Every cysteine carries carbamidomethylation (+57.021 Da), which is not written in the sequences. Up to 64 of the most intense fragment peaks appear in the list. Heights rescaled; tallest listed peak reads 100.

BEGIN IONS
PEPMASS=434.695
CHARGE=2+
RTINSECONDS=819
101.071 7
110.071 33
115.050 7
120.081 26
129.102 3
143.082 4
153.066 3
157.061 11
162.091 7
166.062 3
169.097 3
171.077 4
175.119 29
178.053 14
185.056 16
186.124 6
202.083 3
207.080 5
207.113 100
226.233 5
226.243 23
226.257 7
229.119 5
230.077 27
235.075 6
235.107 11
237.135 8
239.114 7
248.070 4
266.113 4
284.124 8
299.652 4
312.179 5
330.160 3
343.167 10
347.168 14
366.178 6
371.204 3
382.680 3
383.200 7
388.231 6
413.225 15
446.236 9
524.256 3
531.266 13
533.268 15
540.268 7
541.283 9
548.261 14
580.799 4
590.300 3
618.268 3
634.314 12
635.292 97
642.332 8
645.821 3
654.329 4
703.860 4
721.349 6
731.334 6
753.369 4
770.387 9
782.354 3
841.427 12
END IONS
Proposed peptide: M[Oxidation]STSVGDR
Estimated probability: 0.90
PTMs: oxidation on M1
Intensity explained: 14%
Cleavages seen: 6 of 7
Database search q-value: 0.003
Measured neutral mass: 867.375 Da
Specificity: one end was not made by the enzyme
Stretches of unproven order: G6-D7
What each peak is:
m/z 171.077: b2-CH4SO
m/z 175.119: y1
m/z 207.080: a2
m/z 235.075: b2
m/z 347.168: y3
m/z 446.236: y4
m/z 533.268: y5
m/z 634.314: y6
m/z 721.349: y7

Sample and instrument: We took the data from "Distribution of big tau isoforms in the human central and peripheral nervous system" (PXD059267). The sample analysed here came from Homo sapiens. Digestion of the proteins employed trypsin. Instrument: Orbitrap Exploris 480 (fragmentation by HCD).